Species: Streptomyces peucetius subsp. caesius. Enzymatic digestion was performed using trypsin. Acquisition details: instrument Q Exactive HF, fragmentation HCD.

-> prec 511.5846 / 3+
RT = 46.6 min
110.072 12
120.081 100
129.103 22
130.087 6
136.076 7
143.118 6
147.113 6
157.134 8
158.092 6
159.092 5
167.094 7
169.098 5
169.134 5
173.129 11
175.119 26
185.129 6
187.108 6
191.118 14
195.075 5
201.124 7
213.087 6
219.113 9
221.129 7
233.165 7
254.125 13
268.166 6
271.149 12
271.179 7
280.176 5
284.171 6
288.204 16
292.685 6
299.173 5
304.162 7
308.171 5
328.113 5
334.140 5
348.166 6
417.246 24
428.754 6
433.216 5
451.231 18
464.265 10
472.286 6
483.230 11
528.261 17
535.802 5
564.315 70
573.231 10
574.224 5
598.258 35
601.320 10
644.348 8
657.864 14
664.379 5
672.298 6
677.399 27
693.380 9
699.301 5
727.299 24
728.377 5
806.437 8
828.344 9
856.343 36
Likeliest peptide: NRPDDEELFERL
ID confidence: 0.99
Alternative assignments: none in contention
PTMs: none | Elemental formula: C65H101N19O24 | Calculated mass: 1531.7267 Da | Order not fixed by the main ion series: N1-R2, P3-D4, R11-L12
Fragment ions: imm(F) 120.08 | internal PD 213.09 | b2-NH3 254.13 | b2 271.15 | y2-NH3 271.18 | y2 288.20 | internal PDD 328.11 | y3 417.25 | internal FER 433.22 | b4 483.23 | y4 564.32 | b5 598.26 | y5 677.40 | a6 699.30 | b6 727.30 | y6 806.44 | a7 828.34 | b7 856.34